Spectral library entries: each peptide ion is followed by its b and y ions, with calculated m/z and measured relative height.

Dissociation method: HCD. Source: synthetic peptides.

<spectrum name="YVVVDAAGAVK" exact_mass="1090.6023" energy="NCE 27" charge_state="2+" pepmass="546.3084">
<mass>928.546 829.478 730.409 718.377 631.341 516.314 464.777 445.277 415.243 374.240 362.207 263.139 246.181 147.113</mass>
<abundance>3.8 100.0 49.4 2.1 51.6 8.6 1.4 3.4 5.2 2.8 16.4 69.9 2.3 9.2</abundance>
<ann>"y(10)" "y(9)" "y(8)" "b(7)" "y(7)" "y(6)" "y(10)++" "y(5)" "y(9)++" "y(4)" "b(3)" "b(2)" "y(2)" "y(1)"</ann>
</spectrum>

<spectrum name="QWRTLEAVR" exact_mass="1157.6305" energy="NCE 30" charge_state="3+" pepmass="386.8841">
<mass>688.399 685.378 587.351 572.294 515.793 492.767 474.267 471.246 422.754 345.224 343.193 274.187 175.119 173.116</mass>
<abundance>8.1 1.0 13.5 4.8 45.5 3.4 100.0 1.0 22.3 88.8 0.7 26.0 64.3 3.6</abundance>
<ann>"y(6)" "b(5)" "y(5)" "b(4)" "y(8)++" "b(8)++" "y(4)" "b(3)" "y(7)++" "y(3)" "b(5)++" "y(2)" "y(1)" "y(3)++"</ann>
</spectrum>

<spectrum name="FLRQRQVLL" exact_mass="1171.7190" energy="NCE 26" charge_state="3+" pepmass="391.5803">
<mass>928.548 701.421 521.319 513.333 464.777 456.791 417.261 415.243 351.214 261.160 245.186 132.102</mass>
<abundance>0.8 0.7 88.3 4.6 100.0 5.2 0.6 32.8 4.3 0.5 3.2 22.4</abundance>
<ann>"b(7)" "b(5)" "b(8)++" "y(8)++" "b(7)++" "y(7)++" "b(3)" "b(6)++" "b(5)++" "b(2)" "y(2)" "y(1)"</ann>
</spectrum>

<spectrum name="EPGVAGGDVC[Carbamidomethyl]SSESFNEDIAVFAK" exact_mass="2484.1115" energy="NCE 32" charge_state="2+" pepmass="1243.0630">
<mass>1802.827 1703.758 1543.728 1456.695 1369.663 1240.621 1153.589 1006.520 892.477 782.368 763.435 683.299 648.408 535.324 464.287 454.230 218.150 147.113</mass>
<abundance>24.7 77.8 73.7 34.5 41.6 60.7 14.7 40.6 23.2 31.1 27.2 21.0 31.9 100.0 59.1 29.8 62.7 30.9</abundance>
<ann>"y(16)" "y(15)" "y(14)" "y(13)" "y(12)" "y(11)" "y(10)" "y(9)" "y(8)" "b(9)" "y(7)" "b(8)" "y(6)" "y(5)" "y(4)" "b(5)" "y(2)" "y(1)"</ann>
</spectrum>

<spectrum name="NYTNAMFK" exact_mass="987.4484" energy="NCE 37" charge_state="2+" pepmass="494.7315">
<mass>874.413 711.349 610.302 496.259 425.222 379.161 294.181 278.114 147.113</mass>
<abundance>6.0 62.2 34.1 27.6 32.0 4.9 100.0 11.8 55.6</abundance>
<ann>"y(7)" "y(6)" "y(5)" "y(4)" "y(3)" "b(3)" "y(2)" "b(2)" "y(1)"</ann>
</spectrum>